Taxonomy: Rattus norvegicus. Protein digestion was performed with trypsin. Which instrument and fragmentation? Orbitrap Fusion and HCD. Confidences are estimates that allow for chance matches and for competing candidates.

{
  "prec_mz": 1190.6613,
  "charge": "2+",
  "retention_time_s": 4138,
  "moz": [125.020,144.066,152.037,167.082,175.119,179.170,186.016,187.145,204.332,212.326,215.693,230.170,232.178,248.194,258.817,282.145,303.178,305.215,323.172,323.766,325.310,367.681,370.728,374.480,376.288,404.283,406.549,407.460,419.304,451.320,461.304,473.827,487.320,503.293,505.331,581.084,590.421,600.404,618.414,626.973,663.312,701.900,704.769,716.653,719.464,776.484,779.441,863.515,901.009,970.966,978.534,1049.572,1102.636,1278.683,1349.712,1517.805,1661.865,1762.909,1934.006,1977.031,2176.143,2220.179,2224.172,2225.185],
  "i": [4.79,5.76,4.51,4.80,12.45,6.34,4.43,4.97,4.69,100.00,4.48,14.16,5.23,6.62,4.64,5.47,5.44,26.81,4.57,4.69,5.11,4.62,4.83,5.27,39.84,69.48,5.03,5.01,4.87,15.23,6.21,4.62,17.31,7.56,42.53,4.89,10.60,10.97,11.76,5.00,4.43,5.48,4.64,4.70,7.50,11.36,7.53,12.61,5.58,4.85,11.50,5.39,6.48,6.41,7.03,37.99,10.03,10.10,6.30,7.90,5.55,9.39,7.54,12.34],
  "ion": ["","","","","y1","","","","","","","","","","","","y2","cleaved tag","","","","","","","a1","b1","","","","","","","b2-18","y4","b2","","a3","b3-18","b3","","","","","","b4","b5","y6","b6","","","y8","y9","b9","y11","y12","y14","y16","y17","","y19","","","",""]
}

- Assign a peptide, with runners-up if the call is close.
    (+304.21)-VTITGSPAATQAAQYLISQR 99%